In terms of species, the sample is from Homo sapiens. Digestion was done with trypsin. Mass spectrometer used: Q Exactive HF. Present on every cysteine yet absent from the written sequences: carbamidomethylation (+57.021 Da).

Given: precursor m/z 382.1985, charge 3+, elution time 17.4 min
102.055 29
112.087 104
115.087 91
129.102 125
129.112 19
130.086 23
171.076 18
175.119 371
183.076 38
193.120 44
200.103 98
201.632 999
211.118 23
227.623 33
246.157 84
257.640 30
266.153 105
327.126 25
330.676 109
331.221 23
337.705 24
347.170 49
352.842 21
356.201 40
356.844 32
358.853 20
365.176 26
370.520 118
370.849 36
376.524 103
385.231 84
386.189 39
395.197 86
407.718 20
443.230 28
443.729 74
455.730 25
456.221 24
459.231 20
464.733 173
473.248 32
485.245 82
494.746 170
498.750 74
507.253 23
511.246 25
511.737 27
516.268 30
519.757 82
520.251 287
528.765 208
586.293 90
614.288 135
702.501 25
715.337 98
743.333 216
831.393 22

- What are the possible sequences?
  AQREEEARR (confidence 90%)

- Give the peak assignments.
  175.119 → y1
331.221 → y2
201.632 → y3²⁺
266.153 → y4²⁺
330.676 → y5²⁺
395.197 → y6²⁺
473.248 → y7²⁺
200.103 → b2
356.201 → b3
485.245 → b4
614.288 → b5
743.333 → b6
385.231 → y3-NH3
193.120 → y3-NH3²⁺
257.640 → y4-NH3²⁺
386.189 → y6-H2O²⁺
464.733 → y7-NH3²⁺
528.765 → y8-NH3²⁺
183.076 → b2-NH3
586.293 → a5
715.337 → a6
376.524 → parent-NH3³⁺
102.055 → imm E
112.087 → imm R-NH3
129.112 → imm R

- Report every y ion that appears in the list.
  y1, y2, y3, y4, y5, y6 and y7.

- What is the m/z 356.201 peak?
  The ion b3 accounts for m/z 356.201: the first 3 residues (AQR), charge 1+.

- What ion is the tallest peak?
  The ion at m/z 201.632 is y3²⁺, corresponding to the last 3 residues (ARR), charge 2+.